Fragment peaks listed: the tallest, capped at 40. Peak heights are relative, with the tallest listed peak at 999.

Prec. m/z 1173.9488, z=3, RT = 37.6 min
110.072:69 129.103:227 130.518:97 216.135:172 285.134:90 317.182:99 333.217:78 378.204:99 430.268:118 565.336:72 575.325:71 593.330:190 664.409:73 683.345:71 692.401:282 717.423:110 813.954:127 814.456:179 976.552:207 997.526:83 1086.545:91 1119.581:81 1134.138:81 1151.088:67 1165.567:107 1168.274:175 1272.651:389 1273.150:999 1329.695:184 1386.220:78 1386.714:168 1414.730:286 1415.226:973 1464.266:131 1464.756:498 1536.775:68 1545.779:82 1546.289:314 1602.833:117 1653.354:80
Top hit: SKTLYVGNLPFTAEQEDVRDLFAAHGEVVSVK
Reliability: strong, 90%
Alternatives: none close
Error: +5.7 ppm
Share of listed intensity explained: 61%
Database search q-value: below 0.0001
From protein: RNA-binding protein (DVU_1257, Q72CM6)
Protein positions: 2-33
Identified fragments:
110.072 69 Imm-H
129.103 227 y1-H2O
130.518 97 unknown
216.135 172 b2
285.134 90 unknown
317.182 99 b3
333.217 78 y3
378.204 99 int. TLY
430.268 118 b4
565.336 72 a5
575.325 71 b5-H2O
593.330 190 b5
664.409 73 a6
683.345 71 unknown
692.401 282 b6
717.423 110 y7
813.954 127 y15 2+
814.456 179 y15 2+ isotope
976.552 207 b9
997.526 83 unknown
1086.545 91 unknown
1119.581 81 unknown
1134.138 81 unknown
1151.088 67 unknown
1165.567 107 unknown
1168.274 175 parent-NH3 3+
1272.651 389 y23 2+
1273.150 999 y23 2+ isotope
1329.695 184 unknown
1386.220 78 y25 2+
1386.714 168 y25 2+ isotope
1414.730 286 y26 2+
1415.226 973 unknown
1464.266 131 y27 2+
1464.756 498 unknown
1536.775 68 y28-H2O 2+
1545.779 82 y28 2+
1546.289 314 unknown
1602.833 117 unknown
1653.354 80 unknown

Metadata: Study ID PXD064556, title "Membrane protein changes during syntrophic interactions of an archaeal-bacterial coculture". The study's record names Nitratidesulfovibrio vulgaris str. Hildenborough and Methanococcus maripaludis S2. Sample details: material: whole cells; medium: CCMA medium, anaerobic, 37 °C; time: stationary phase. The proteins had been digested by trypsin. Precursors were fragmented using HCD; instrument: Orbitrap Exploris 480.